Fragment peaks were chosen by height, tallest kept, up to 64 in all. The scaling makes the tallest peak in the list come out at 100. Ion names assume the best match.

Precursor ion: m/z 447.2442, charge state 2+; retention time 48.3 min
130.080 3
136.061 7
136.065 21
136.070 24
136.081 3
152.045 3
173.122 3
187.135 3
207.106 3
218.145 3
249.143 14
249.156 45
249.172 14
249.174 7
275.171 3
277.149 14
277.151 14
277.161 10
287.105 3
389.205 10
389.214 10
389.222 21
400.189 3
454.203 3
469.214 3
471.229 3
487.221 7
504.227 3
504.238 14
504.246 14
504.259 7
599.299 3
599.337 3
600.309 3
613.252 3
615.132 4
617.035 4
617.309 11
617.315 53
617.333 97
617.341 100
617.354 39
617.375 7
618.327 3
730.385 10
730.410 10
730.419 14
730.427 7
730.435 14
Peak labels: y3 (275.171); y4 (389.214); y5 (504.238); y6 (617.333); y7 (730.410); b2 (277.151); y5-17 (487.221); y6-17 (600.309); a2 (249.156)
Candidates, best first:
1. YLLDNGAK (prob. 98%)
Modifications: none | Formula: C40H64N10O13 | Theoretical neutral mass: 892.4654 Da | Error: +9.4 ppm | Explained intensity: 30%

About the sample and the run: The sample was taken from Chlamydomonas reinhardtii. The sample was digested using trypsin. Instrument for these spectra: TripleTOF 5600.